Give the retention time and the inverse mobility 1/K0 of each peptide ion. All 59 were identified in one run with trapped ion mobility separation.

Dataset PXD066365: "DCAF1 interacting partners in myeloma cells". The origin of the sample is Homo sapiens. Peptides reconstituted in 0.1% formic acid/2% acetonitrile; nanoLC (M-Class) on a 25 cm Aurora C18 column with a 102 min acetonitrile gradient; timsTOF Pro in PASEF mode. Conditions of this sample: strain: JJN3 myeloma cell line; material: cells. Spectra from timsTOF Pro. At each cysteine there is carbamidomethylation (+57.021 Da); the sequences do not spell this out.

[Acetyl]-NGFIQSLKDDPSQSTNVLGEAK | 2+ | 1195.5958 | 92.7 min | 1.253
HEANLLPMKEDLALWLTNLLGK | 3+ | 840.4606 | 113.3 min | 0.968
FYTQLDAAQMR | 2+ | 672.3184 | 66.1 min | 0.948
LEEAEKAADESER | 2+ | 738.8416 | 32.2 min | 0.992
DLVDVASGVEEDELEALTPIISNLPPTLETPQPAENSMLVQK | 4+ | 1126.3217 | 118.8 min | 1.185
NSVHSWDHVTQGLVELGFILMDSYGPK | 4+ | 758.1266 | 116.8 min | 1.004
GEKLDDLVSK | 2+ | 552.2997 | 44.1 min | 0.863
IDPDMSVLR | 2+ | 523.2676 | 66.0 min | 0.832
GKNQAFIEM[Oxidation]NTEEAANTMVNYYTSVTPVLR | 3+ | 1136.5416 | 104.0 min | 1.074
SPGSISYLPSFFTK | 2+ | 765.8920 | 97.8 min | 1.010
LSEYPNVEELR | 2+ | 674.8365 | 69.0 min | 0.950
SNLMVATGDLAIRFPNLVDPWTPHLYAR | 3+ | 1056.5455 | 109.0 min | 1.158
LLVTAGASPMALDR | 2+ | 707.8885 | 78.0 min | 0.985
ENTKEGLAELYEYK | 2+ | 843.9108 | 67.0 min | 1.059
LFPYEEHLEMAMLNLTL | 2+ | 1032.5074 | 114.8 min | 1.204
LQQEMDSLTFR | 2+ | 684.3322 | 69.9 min | 0.957
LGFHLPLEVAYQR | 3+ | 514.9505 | 90.6 min | 0.807
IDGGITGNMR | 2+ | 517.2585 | 44.2 min | 0.828
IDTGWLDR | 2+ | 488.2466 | 67.3 min | 0.806
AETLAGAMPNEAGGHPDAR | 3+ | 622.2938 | 50.0 min | 0.895
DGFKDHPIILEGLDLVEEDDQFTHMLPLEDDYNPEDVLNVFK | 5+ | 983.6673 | 118.4 min | 1.091
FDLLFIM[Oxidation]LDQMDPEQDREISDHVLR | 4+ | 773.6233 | 108.1 min | 0.976
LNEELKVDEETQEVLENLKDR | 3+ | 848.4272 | 92.1 min | 1.072
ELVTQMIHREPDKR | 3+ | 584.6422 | 43.5 min | 0.852
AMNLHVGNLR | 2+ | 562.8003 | 50.4 min | 0.890
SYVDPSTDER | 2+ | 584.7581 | 38.5 min | 0.890
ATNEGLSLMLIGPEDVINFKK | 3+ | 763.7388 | 104.4 min | 0.918
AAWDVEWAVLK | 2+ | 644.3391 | 98.6 min | 0.932
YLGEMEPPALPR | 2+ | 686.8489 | 79.4 min | 0.939
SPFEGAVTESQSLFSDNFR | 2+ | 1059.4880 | 98.9 min | 1.189
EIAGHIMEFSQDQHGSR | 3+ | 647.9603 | 53.9 min | 0.876
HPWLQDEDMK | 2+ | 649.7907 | 49.7 min | 0.934
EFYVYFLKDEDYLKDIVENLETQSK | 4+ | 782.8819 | 114.3 min | 0.963
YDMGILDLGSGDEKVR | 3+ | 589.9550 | 84.8 min | 0.847
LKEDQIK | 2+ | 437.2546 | 11.4 min | 0.785
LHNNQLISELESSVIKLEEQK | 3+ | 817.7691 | 102.3 min | 1.050
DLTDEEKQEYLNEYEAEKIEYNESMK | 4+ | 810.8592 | 86.3 min | 0.968
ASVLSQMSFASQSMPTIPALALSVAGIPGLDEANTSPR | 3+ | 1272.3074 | 117.5 min | 1.152
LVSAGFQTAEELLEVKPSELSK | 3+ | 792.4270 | 99.4 min | 1.024
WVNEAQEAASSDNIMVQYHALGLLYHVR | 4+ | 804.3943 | 98.7 min | 1.033
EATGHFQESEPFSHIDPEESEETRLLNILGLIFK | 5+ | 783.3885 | 114.1 min | 1.044
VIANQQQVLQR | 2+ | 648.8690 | 43.6 min | 0.930
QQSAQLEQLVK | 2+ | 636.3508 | 56.7 min | 0.918
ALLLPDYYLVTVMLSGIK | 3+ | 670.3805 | 118.9 min | 0.945
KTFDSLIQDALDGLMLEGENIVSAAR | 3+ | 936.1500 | 118.9 min | 1.142
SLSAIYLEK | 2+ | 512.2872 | 63.0 min | 0.839
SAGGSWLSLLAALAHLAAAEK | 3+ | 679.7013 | 117.6 min | 0.946
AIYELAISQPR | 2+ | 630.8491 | 73.3 min | 0.954
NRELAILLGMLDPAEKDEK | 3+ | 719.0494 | 101.5 min | 1.015
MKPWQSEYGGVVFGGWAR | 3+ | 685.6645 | 92.8 min | 0.873
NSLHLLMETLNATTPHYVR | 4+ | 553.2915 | 92.8 min | 0.828
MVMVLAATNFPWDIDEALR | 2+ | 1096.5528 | 114.0 min | 1.220
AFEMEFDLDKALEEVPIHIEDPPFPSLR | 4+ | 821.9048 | 113.6 min | 0.991
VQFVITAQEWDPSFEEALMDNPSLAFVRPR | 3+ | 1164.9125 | 112.6 min | 1.129
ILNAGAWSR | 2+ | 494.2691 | 54.7 min | 0.830
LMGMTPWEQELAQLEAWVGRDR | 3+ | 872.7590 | 114.7 min | 1.058
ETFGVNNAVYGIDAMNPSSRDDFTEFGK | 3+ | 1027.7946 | 97.2 min | 1.054
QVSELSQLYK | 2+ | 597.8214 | 62.5 min | 0.892
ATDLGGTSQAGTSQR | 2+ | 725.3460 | 32.0 min | 0.960